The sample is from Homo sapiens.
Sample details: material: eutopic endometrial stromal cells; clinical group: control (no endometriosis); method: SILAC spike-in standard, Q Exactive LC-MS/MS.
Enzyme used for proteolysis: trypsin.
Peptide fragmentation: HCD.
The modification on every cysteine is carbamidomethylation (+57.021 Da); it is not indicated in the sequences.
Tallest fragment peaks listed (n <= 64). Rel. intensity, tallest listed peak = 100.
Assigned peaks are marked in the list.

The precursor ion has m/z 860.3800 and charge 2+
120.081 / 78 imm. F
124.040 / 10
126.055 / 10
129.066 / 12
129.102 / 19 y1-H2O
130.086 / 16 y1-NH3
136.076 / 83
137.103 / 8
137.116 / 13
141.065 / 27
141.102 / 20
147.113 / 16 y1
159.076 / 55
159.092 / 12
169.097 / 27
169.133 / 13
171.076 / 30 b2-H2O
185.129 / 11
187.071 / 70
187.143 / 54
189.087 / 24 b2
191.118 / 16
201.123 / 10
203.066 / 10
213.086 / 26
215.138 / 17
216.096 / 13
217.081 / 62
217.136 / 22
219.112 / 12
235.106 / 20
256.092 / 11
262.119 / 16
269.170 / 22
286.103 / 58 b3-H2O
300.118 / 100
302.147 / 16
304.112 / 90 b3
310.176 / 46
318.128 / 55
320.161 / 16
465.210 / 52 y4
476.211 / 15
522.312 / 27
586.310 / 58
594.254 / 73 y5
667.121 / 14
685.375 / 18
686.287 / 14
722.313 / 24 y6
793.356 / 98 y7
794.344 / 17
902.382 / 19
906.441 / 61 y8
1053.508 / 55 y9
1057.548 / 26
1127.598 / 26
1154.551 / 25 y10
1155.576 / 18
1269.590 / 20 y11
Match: TSDFN(deam)TFLAQEGCTK
ID confidence: 99%
Modified residues: deamidation on N5 | Mass error: -0.2 ppm | Taxon: Homo sapiens | Observed mass: 1718.745 Da | Order not shown by the fragments: T1-S2, G12-T14